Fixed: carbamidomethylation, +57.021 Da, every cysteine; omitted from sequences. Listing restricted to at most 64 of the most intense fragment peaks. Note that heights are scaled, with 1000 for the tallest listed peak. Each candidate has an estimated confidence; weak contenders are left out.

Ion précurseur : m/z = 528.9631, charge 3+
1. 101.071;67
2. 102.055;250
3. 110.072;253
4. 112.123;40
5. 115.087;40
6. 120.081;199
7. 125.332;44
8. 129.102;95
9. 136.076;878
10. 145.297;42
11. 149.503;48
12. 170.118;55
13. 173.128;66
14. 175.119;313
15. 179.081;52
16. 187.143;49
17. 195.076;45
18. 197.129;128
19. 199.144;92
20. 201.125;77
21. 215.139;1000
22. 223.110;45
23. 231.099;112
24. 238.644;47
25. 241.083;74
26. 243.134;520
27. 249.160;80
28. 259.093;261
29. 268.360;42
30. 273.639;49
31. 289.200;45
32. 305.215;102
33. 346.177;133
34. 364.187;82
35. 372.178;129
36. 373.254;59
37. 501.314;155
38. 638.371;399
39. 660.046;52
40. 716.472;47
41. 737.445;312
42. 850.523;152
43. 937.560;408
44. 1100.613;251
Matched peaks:
215.139 a2
136.076 Imm-Y
243.134 b2
937.560 y8
638.371 y5
175.119 y1
737.445 y6
259.093 int(EE)
110.072 Imm-H
1100.613 y9
102.055 Imm-E
501.314 y4
850.523 y7
346.177 int(LYS-H2O)
372.178 b3
231.099 int(EE-CO)
199.144 int(VV)
364.187 int(LYS)
201.125 int(SL)
241.083 int(EE-H2O)
101.071 Imm-Q
173.128 int(SL-CO)
373.254 y3
Leading candidate: IEELYSLVHQVVR
How sure: 99%
Close rivals: none in contention
Mods: none; Error: +0.2 ppm; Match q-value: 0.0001; Precursor neutral mass: 1583.867 Da; Residues whose order the peaks leave open: I1-E2

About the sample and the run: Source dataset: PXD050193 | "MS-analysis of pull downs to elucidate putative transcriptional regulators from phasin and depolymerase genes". The analysed material came from Cupriavidus necator H16. The sample: strain: Re2058/pCB113 (derived from H16); material: promoter pull-down eluate from crude protein extract; medium: mineral salts medium with canola oil and urea; treatment: promoter DNA pull-down. The enzyme used for digestion was trypsin. Acquired on Q Exactive HF. Charge deconvolution was applied to those fragments whose charge was readable.